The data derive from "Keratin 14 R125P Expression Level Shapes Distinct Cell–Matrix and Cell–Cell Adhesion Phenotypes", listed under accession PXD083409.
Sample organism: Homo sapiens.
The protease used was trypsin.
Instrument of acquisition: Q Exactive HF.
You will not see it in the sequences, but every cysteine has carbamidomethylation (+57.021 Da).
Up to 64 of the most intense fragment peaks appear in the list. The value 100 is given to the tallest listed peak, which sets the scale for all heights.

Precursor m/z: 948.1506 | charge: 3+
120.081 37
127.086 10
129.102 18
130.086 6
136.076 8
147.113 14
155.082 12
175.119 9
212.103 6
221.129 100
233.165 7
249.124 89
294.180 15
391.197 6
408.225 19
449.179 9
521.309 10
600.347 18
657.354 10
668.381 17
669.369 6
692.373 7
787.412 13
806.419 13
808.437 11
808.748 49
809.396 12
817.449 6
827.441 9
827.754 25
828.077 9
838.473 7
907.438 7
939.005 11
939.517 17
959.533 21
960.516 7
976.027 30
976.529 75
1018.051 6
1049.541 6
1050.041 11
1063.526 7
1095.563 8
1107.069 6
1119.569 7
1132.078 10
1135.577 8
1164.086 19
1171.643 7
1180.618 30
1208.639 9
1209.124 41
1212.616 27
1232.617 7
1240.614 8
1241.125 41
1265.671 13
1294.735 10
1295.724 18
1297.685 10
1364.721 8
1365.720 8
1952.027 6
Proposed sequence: TFIGPGGNM(+15.99)PGYLRPETAQ(+0.98)GIFLNFK (prob. 0.70); alternatively TFIGPGGN(+0.98)M(+15.99)PGYLRPETAQGIFLNFK (prob. 0.15)
Assignments for the first candidate: 147.113: y1; 294.180: y2; 408.225: y3; 521.309: y4; 668.381: y5; 838.473: y7; 1365.720: y12; 1952.027: y17; 976.529: y17^2; 1050.041: y18^2; 1107.069: y19^2; 1135.577: y20^2; 1164.086: y21^2; 1212.616: y22^2; 1241.125: y23^2; 827.754: y23^3; 1297.685: y24^2; 249.124: b2; 129.102: y1-H2O; 130.086: y1-NH3; 391.197: y3-NH3; 1132.078: y21-CH4SO^2; 1180.618: y22-CH4SO^2; 1232.617: y23-NH3^2; 1265.671: y24-CH4SO^2; 1209.124: b23-H2O^2; 221.129: a2; 127.086: internal GP-CO; 155.082: internal GP; 212.103: internal GPG; 120.081: immonium F; 136.076: immonium Y